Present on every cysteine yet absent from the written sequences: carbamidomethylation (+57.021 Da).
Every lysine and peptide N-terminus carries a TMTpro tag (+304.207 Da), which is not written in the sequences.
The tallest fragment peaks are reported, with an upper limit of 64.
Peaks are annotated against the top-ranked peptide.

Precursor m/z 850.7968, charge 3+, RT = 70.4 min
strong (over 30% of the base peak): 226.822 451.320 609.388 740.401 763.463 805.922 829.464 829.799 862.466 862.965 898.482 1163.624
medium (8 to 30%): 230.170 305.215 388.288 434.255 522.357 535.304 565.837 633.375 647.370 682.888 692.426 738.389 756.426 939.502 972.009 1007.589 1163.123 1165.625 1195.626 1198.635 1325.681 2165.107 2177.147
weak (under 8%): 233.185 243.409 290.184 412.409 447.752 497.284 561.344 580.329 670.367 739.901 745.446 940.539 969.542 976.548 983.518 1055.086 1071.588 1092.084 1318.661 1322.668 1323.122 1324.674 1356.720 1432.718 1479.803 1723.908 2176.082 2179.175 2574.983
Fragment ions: 305.215 whole tag; 434.255 b1; 451.320 y1; 522.357 y2; 535.304 b2; 565.837 b4^2; 609.388 y3; 647.370 b5^2; 670.367 a3; 682.888 b6^2; 692.426 y4-CH4SO; 740.401 b7^2; 756.426 y4; 763.463 y5-CH4SO; 805.922 b8^2; 829.464 precursor-CH4SO^3; 829.799 precursor-CH4SO^3 13C; 862.466 b9^2; 862.965 b9^2 13C; 940.539 y6; 1007.589 y7-CH4SO; 1071.588 y7; 1356.720 y10-CH4SO; 1479.803 b7; 1723.908 b9
Putative peptide: ETYKYADMLAM(+15.99)SAK (prob. 99%)
Molecular formula: C95[13C]21H187N19[15N]6O33S2
Calculated mass: 2549.3691 Da
Mass error: -0.2 ppm
Matched intensity: 56%
Bond coverage: 12 of 13
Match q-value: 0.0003
Stretches of unproven order: Y3-K4

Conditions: Protease for the digest: trypsin. Run on Orbitrap Fusion Lumos.